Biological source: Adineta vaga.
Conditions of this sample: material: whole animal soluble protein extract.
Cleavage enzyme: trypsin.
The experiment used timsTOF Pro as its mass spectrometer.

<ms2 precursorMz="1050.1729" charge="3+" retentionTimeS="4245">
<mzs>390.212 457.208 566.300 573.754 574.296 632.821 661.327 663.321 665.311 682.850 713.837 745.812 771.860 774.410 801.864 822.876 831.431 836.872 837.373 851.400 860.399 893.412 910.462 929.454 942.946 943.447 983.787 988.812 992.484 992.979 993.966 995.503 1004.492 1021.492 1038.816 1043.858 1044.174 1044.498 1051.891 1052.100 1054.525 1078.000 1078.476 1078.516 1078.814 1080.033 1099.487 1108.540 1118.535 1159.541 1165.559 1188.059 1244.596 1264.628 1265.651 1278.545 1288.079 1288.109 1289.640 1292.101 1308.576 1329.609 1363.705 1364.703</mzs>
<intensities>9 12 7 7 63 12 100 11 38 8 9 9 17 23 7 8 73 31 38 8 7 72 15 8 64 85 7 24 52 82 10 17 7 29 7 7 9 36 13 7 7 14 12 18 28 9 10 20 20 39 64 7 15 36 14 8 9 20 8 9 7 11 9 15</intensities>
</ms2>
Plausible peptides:
1. LAPFHGPGHWNDPDMIVVGNYGLSPSQSR (99%)
Molecular formula: C141H206N40O41S
Mass error: -0.5 ppm
Intensity explained: 75%
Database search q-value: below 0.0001
Peak assignments: 390.212 [y3]; 574.296 [y5]; 661.327 [y6]; 774.410 [y7]; 831.431 [y8]; 1108.540 [y10]; 1165.559 [y11]; 1264.628 [y12]; 632.821 [y12^2]; 1363.705 [y13]; 910.462 [y17^2]; 1292.101 [y24^2]; 566.300 [b5]; 1329.609 [b12]; 665.311 [b12^2]; 713.837 [b13^2]; 836.872 [b15^2]; 893.412 [b16^2]; 942.946 [b17^2]; 992.484 [b18^2]; 1078.000 [b20^2]; 1159.541 [b21^2]; 1188.059 [b22^2]; 1244.596 [b23^2]; 1288.109 [b24^2]; 1044.174 [precursor-H2O^3]; 1044.498 [precursor-NH3^3]; 457.208 [internal-PDMI]; 837.373 [b15^2 isotope]; 943.447 [b17^2 isotope]; 992.979 [b18^2 isotope]; 1364.703 [y13 isotope]